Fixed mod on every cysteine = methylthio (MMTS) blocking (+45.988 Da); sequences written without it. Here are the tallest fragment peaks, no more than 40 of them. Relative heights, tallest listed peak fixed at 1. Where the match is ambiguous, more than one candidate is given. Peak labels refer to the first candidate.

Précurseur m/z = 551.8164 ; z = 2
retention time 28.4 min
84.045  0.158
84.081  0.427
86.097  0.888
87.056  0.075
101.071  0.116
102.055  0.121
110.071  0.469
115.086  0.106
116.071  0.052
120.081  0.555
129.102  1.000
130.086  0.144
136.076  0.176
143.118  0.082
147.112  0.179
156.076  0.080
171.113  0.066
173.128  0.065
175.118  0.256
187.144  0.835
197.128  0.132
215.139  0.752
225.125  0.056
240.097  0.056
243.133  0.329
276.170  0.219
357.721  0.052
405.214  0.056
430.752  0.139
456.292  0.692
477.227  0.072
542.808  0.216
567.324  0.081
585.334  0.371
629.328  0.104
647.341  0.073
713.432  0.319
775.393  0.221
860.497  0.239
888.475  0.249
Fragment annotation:
175.12  y1
456.29  y4
585.33  y5
713.43  y6
860.50  y7
430.75  y7^2+
243.13  b2
647.34  b5
567.32  y5-18
225.13  b2-18
629.33  b5-18
102.06  a1
215.14  a2
542.81  precursor-18^2+
276.17  int FK
405.21  int FKE
84.05  E-18 immonium
84.08  K-17 immonium
86.10  L/I immonium
120.08  F immonium
Match: ELFKEPIAR
Certainty: 99%
Formula: C51H83N13O14 | Matched intensity: 59% | Bonds covered: 5 of 8 | From protein: Phosphoglycerate kinase (LOC103510946, A0A1S3D5F9) | Residues the ladder does not order: E1-L2, P6-A8

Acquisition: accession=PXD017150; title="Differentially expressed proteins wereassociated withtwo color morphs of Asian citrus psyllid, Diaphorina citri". Sample species: Diaphorina citri. Enzyme used for proteolysis: trypsin. Instrument = Q Exactive.